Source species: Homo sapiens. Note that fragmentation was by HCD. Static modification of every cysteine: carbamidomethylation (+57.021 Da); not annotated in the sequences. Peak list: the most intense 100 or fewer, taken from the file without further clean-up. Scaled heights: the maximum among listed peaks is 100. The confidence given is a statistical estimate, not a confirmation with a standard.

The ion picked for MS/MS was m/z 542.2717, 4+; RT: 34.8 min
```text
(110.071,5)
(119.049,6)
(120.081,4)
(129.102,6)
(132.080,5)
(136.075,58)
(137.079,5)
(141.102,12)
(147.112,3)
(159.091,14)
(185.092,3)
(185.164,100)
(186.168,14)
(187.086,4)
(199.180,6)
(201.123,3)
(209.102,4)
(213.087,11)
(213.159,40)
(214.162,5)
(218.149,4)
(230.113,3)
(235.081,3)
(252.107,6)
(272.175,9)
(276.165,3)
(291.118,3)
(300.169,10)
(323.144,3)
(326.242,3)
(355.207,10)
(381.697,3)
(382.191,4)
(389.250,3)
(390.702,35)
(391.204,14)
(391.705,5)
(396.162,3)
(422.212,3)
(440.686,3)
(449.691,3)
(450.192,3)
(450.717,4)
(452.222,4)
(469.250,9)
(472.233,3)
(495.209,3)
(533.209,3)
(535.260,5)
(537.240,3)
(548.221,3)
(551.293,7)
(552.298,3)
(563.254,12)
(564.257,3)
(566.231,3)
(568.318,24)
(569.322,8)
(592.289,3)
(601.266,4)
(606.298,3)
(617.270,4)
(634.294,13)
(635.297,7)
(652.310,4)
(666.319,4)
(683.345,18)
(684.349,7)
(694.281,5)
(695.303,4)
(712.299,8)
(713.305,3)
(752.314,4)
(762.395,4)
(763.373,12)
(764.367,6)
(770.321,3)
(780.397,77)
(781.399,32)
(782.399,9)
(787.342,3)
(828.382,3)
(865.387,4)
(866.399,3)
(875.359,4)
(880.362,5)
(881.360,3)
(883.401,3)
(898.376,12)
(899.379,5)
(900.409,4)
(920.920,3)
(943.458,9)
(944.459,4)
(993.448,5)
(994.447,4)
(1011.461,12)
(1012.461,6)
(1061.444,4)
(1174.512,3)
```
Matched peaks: 147.11 y1, 218.15 y2, 355.21 y3, 469.25 y4, 568.32 y5, 683.35 y6, 780.40 y7, 390.70 y7++, 943.46 y8, 472.23 y8++, 920.92 y16++, 213.16 b2, 326.24 b3, 129.10 y1-H2O, 201.12 y2-NH3, 452.22 y4-NH3, 551.29 y5-NH3, 666.32 y6-NH3, 763.37 y7-NH3, 381.70 y7-H2O++, 382.19 y7-NH3++, 185.16 a2, 185.09 PD-CO internal, 209.10 HA internal, 213.09 PD internal, 230.11 TQ internal, 252.11 NH internal, 272.18 IW-CO internal, 300.17 IW internal, 323.14 NHA internal, 396.16 GNHS internal, 422.21 VNHA internal, 495.21 WGNH internal, 563.25 PDVNH internal, 634.29 PDVNHA internal, 110.07 imm(H), 136.08 imm(Y), 159.09 imm(W), 137.08 imm(Y) isotope, 186.17 a2 isotope, 214.16 b2 isotope, 391.20 y7++ isotope, 391.71 y7++ 2nd isotope, 552.30 y5-NH3 isotope, 564.26 PDVNH internal isotope, 569.32 y5 isotope, 635.30 PDVNHA internal isotope, 684.35 y6 isotope, 781.40 y7 isotope, 782.40 y7 2nd isotope, 944.46 y8 isotope
Proposed peptides: {"VIIWGNHSSTQYPDVNHAK": "99%"}
Molecular formula: C97H144N28O29 | Error: -3.6 ppm | Explained intensity: 75% | Measured neutral mass: 2165.058 Da